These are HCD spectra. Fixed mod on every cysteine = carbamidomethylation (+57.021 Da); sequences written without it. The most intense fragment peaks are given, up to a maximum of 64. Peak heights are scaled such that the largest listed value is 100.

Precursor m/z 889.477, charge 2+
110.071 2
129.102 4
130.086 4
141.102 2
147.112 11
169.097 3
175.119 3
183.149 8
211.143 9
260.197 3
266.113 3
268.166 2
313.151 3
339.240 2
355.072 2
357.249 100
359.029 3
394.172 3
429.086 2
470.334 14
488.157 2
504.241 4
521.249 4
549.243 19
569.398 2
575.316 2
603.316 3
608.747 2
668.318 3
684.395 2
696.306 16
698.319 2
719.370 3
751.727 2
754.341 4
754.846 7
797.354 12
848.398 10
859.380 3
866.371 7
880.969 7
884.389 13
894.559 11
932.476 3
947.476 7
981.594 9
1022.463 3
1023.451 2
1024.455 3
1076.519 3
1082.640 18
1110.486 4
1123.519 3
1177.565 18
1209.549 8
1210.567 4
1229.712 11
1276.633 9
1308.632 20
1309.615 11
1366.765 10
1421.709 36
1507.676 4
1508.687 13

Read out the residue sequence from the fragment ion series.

Precursor: m/z 889.477; charge: 2+; neutral mass: 1776.939 Da.

y ladder, read from the C-terminal end, beginning with water plus a proton (19.018):
y1 147.112: +128.094 = K
y2 260.197: +113.085 = L/I
y3 357.249: +97.052 = P
y4 470.334: +113.085 = L/I
y5 569.398: +99.064 = V
y ion 894.559: +325.161 = an unread stretch
y ion 981.594: +87.035 = S
y ion 1082.640: +101.046 = T
y ion 1229.712: +147.072 = F
y ion 1366.765: +137.053 = H
Subtracting the last y ion from MH+: 411.18 = an unread stretch

Beginning at a proton (1.007), read the b ions from the N-terminus:
b ion 549.243: +548.236 = an unread stretch
b ion 696.306: +147.063 = F
b ion 797.354: +101.048 = T
b ion 884.389: +87.035 = S
b ion 1110.486: +226.097 = a gap (could be E + P, in either order)
b ion 1209.549: +99.063 = V
b ion 1308.632: +99.083 = V
b ion 1421.709: +113.077 = L/I
Spacing between the final b ion and MH+ minus water: 338.23 = an unread stretch

From these steps alone: [411.18]HFTS[226.097]VVLPLK. Mass does not tell L from I, so L stands for either.

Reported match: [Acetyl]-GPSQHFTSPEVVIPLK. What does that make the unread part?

411.18 = [Acetyl]-GPSQ (calculated 411.175)
226.097 = PE (calculated 226.095)
Total: 1776.941 Da calculated, 1776.939 Da from the precursor.

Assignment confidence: near certain
Annotation: 147.112 [y1]; 260.197 [y2]; 357.249 [y3]; 470.334 [y4]; 569.398 [y5]; 894.559 [y8]; 981.594 [y9]; 1082.640 [y10]; 1229.712 [y11]; 1366.765 [y12]; 549.243 [b5]; 696.306 [b6]; 797.354 [b7]; 884.389 [b8]; 1110.486 [b10]; 1209.549 [b11]; 1308.632 [b12]; 1421.709 [b13]; 129.102 [y1-H2O]; 130.086 [y1-NH3]; 339.240 [y3-H2O]; 266.113 [b3-H2O]; 394.172 [b4-H2O]; 866.371 [b8-H2O]; 169.097 [a2]; 521.249 [a5]; 880.969 [precursor-NH3++]; 183.149 [internal-IP-CO]; 211.143 [internal-IP]; 313.151 [internal-PSQ]; 698.319 [internal-PSQHFT]; 110.071 [Imm-H]